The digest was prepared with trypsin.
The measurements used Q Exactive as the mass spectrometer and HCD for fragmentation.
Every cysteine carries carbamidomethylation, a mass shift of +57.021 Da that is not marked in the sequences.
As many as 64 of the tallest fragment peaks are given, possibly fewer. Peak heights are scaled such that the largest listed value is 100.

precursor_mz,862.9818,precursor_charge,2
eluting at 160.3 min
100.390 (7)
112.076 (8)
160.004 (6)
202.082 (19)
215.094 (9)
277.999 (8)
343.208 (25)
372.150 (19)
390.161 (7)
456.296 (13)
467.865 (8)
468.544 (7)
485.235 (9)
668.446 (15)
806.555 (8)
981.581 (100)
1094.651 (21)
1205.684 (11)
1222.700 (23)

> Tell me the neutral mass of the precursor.
Evaluating 2 × (m/z − 1.00728) gives 1723.949 Da.

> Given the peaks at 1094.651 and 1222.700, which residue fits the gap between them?
Measured gap 128.049 versus residue mass 128.059: a match to glutamine (Q).

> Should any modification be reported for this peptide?
No, none to report.

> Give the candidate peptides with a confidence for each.
SNSTIQLPTDLVLPAR, 99%

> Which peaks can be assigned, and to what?
* 202.08 = b(2)
* 343.21 = y(3)
* 372.15 = b(4)-H2O
* 390.16 = b(4)
* 456.30 = y(4)
* 485.24 = b(5)-H2O
* 668.45 = y(6)
* 981.58 = y(9)
* 1094.65 = y(10)
* 1205.68 = y(11)-NH3
* 1222.70 = y(11)

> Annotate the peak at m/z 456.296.
m/z 456.296 is due to y(4), that is, the last 4 residues (LPAR), charge 1+.

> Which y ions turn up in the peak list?
y3, y4, y6, y9, y10 and y11.